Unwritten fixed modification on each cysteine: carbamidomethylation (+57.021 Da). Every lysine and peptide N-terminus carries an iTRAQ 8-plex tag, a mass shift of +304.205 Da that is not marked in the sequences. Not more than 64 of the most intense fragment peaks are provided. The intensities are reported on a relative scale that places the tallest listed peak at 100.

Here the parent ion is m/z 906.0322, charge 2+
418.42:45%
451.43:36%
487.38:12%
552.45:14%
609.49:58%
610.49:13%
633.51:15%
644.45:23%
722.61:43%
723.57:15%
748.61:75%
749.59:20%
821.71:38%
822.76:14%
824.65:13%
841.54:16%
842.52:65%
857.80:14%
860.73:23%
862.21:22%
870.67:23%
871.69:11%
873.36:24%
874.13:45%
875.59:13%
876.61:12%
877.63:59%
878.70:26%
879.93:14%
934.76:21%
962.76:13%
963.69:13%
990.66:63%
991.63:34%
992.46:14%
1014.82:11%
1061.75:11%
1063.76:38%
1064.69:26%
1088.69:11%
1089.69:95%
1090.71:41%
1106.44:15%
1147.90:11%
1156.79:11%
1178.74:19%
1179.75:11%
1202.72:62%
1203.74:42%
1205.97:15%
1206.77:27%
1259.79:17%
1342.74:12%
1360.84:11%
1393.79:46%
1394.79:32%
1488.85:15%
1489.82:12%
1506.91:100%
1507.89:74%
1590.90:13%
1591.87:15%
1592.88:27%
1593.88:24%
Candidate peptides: {"LSQDEIVLGTK": 0.90}
Mods: only the fixed ones; Molecular formula: C66[13C]14H139N19[15N]2O25; Calculated monoisotopic mass: 1810.0661 Da; Matched intensity: 58%; Backbone bonds with an ion: 9 of 10; Order not shown by the fragments: S2-Q3
Peak identities:
418.42:45% "b1"
451.43:36% "y1"
487.38:12% "b2-H2O"
552.45:14% "y2"
609.49:58% "y3"
610.49:13% "y3 isotope"
633.51:15% "b3"
644.45:23% "n/a"
722.61:43% "y4"
723.57:15% "y4 isotope"
748.61:75% "b4"
749.59:20% "b4 isotope"
821.71:38% "y5"
822.76:14% "y5 isotope"
824.65:13% "n/a"
841.54:16% "n/a"
842.52:65% "n/a"
857.80:14% "n/a"
860.73:23% "n/a"
862.21:22% "n/a"
870.67:23% "n/a"
871.69:11% "n/a"
873.36:24% "n/a"
874.13:45% "n/a"
875.59:13% "n/a"
876.61:12% "n/a"
877.63:59% "b5"
878.70:26% "b5 isotope"
879.93:14% "n/a"
934.76:21% "y6"
962.76:13% "n/a"
963.69:13% "n/a"
990.66:63% "b6"
991.63:34% "b6 isotope"
992.46:14% "n/a"
1014.82:11% "n/a"
1061.75:11% "a7"
1063.76:38% "y7"
1064.69:26% "y7 isotope"
1088.69:11% "n/a"
1089.69:95% "b7"
1090.71:41% "b7 isotope"
1106.44:15% "n/a"
1147.90:11% "n/a"
1156.79:11% "n/a"
1178.74:19% "y8"
1179.75:11% "y8 isotope"
1202.72:62% "b8"
1203.74:42% "b8 isotope"
1205.97:15% "n/a"
1206.77:27% "n/a"
1259.79:17% "b9"
1342.74:12% "n/a"
1360.84:11% "b10"
1393.79:46% "y10"
1394.79:32% "y10 isotope"
1488.85:15% "n/a"
1489.82:12% "n/a"
1506.91:100% "n/a"
1507.89:74% "n/a"
1590.90:13% "n/a"
1591.87:15% "n/a"
1592.88:27% "n/a"
1593.88:24% "n/a"

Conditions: The sample originates from Rattus rattus. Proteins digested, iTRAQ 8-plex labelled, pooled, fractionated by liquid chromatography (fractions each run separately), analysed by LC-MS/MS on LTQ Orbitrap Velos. Recorded for this sample: material: INS-1E insulinoma cells; strain: INS-1E. Digest: trypsin. Instrument used: LTQ Orbitrap Velos. Fragmentation used: CID. MS2 resolution: low (0.5 m/z tolerance).